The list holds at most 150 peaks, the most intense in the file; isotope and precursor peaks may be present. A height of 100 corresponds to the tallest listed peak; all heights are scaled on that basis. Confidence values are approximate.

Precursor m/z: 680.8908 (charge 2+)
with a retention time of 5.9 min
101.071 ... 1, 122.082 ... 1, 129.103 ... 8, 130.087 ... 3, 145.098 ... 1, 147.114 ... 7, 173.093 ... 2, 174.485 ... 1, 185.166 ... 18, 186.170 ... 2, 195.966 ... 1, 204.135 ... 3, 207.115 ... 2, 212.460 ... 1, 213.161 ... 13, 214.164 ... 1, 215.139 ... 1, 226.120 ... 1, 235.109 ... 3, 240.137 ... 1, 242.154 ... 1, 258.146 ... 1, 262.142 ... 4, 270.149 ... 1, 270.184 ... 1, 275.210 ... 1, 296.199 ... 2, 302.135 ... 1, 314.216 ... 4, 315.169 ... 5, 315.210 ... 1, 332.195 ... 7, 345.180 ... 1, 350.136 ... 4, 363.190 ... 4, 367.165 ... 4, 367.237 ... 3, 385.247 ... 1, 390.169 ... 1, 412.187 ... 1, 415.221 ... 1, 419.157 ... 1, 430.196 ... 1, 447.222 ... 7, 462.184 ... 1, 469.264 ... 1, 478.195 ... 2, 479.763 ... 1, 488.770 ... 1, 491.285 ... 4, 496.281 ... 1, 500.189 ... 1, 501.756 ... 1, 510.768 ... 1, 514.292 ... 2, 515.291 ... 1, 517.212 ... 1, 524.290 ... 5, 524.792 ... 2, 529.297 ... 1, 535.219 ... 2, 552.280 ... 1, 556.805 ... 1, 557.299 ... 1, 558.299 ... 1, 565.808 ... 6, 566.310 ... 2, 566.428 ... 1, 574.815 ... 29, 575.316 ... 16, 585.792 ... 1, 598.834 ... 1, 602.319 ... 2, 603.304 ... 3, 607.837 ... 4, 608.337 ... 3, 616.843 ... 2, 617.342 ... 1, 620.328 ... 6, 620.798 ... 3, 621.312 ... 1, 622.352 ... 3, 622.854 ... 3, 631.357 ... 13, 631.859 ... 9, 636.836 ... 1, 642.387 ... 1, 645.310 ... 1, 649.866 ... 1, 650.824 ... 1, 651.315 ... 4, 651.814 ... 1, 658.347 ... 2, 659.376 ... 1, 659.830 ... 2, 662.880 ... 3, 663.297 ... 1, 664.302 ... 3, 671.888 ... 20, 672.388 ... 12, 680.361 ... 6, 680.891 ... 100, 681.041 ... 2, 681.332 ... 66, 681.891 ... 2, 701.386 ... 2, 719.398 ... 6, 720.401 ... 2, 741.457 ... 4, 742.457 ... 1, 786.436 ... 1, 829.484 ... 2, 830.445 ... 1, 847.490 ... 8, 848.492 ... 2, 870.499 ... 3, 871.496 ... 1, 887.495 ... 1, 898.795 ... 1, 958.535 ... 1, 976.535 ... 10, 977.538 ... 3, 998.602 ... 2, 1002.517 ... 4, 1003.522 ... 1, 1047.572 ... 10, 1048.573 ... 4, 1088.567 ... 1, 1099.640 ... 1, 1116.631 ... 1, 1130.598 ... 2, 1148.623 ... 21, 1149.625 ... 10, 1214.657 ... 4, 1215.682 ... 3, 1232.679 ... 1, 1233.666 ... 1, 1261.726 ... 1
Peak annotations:
* 147.114 = y1
* 262.142 = y2
* 363.190 = y3
* 491.285 = y4
* 620.328 = y5
* 719.398 = y6
* 847.490 = y7
* 976.535 = y8
* 488.770 = y8++
* 1047.572 = y9
* 524.290 = y9++
* 1148.623 = y10
* 574.815 = y10++
* 631.357 = y11++
* 213.161 = b2
* 385.247 = b4
* 514.292 = b5
* 642.387 = b6
* 741.457 = b7
* 870.499 = b8
* 998.602 = b9
* 1099.640 = b10
* 1214.657 = b11
* 607.837 = b11++
* 129.103 = y1-H2O
* 130.087 = y1-NH3
* 345.180 = y3-H2O
* 602.319 = y5-H2O
* 603.304 = y5-NH3
* 701.386 = y6-H2O
* 829.484 = y7-H2O
* 958.535 = y8-H2O
* 479.763 = y8-H2O++
* 565.808 = y10-H2O++
* 622.352 = y11-H2O++
* 296.199 = b3-H2O
* 367.237 = b4-H2O
* 496.281 = b5-H2O
* 598.834 = b11-H2O++
* 185.166 = a2
* 671.888 = precursor-H2O++
* 680.891 = precursor++
* 145.098 = internal-TA-CO
* 173.093 = internal-TA
* 215.139 = internal-LT
* 240.137 = internal-EK-H2O
* 258.146 = internal-EK
* 302.135 = internal-TAE
* 415.221 = internal-LTAE
* 186.170 = a2 M+1
* 214.164 = b2 M+1
* 515.291 = b5 M+1
* 524.792 = y9++ M+1
* 566.310 = y10-H2O++ M+1
* 575.316 = y10++ M+1
* 608.337 = b11++ M+1
* 622.854 = y11-H2O++ M+1
* 631.859 = y11++ M+1
* 672.388 = precursor-H2O++ M+1
* 720.401 = y6 M+1
* 742.457 = b7 M+1
* 848.492 = y7 M+1
* 871.496 = b8 M+1
* 977.538 = y8 M+1
* 1048.573 = y9 M+1
* 1149.625 = y10 M+1
Possible identities: {"VLTAEKVEKTDK": 0.99}
Mods: none | Calculated monoisotopic mass: 1359.7609 Da | Protein's organism: Acididesulfobacillus acetoxydans | Measured neutral mass: 1359.767 Da

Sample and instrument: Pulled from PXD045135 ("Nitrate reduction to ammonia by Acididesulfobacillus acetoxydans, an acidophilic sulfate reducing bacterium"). Organism of origin: Acididesulfobacillus acetoxydans. The sample: strain: DSM 29876; material: cells; medium: anoxic basal medium with glycerol and yeast extract; time: mid-exponential phase; treatment: nitrate as electron acceptor (20 mM nitrate). The sample was digested using trypsin. Instrument = Orbitrap Exploris 480; fragmentation = HCD.